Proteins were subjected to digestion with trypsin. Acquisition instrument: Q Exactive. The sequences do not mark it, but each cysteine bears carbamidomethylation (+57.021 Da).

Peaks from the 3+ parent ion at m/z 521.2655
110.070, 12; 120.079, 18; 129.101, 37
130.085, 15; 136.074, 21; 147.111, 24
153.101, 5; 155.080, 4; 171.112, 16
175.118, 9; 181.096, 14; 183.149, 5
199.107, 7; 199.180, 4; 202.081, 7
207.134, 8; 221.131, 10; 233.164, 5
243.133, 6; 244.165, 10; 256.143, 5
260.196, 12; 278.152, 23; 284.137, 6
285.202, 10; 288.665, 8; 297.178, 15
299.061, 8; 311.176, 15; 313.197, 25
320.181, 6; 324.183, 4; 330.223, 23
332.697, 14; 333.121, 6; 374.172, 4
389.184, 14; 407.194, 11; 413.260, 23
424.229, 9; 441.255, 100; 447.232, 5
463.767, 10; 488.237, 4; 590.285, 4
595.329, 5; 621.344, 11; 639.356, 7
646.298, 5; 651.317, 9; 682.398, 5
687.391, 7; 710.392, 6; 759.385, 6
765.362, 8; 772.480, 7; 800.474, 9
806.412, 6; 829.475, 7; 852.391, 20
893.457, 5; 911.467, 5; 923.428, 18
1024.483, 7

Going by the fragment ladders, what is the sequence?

Precursor neutral mass is 1560.775 Da (m/z 521.2655, charge state 3+).

y series | from C-terminus | start H2O + H+ (19.018):
y1 147.111: +128.093 = K
y2 278.152: +131.041 = M
y3 407.194: +129.042 = E
y5 651.317: +244.123 = a gap that may be F + P, or L/I + M (this step gives no order)
y6 765.362: +114.045 = N
y7 852.391: +87.029 = S
y8 923.428: +71.037 = A
y9 1024.483: +101.055 = T
How far from the last y ion to MH+? 537.30 = a gap, left open

Beginning at a proton (1.007), read the b ions from the N-terminus:
b? 313.197: +312.190 = maybe R + R
b? 441.255: +128.058 = Q
b? 639.356: +198.101 = a gap that may be P + T (this step gives no order)
b? 710.392: +71.036 = A
b? 911.467: +201.075 = a gap that may be N + S (this step gives no order)

b 441.255 plus y 1024.483 differs from the neutral mass plus two protons by 97.05 = P

Combined: [312.190 Da]QPTASN[244.123 Da]EMK. These steps give only the mass of each gap.

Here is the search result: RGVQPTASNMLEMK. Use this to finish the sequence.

The gap of 312.190 is RGV, calculated 312.191.
The gap of 244.123 is ML, calculated 244.125.
Peptide mass: 1560.775 Da (calculated).

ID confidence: almost certain
Interpreted peaks: 441.26 [b(4)], 129.10 [y(1)-H2O], 313.20 [b(3)], 147.11 [y(1)], 413.26 [a(4)], 278.15 [y(2)], 852.39 [y(7)], 923.43 [y(8)], 171.11 [int. PT-CO], 311.18 [b(6)-H2O^2], 130.09 [y(1)-NH3], 181.10 [int. PT-H2O], 389.18 [y(3)-H2O], 407.19 [y(3)], 621.34 [b(6)-H2O], 285.20 [a(3)], 221.13 [b(4)^2], 651.32 [y(5)], 424.23 [b(4)-NH3], 765.36 [y(6)], 1024.48 [y(9)], 199.11 [int. PT], 202.08 [int. SN], 639.36 [b(6)], 333.12 [int. SNM], 320.18 [b(6)^2], 710.39 [b(7)], 243.13 [int. LE], 447.23 [b(9)-H2O^2], 893.46 [b(9)-H2O], 911.47 [b(9)], 682.40 [a(7)], 374.17 [int. MLE]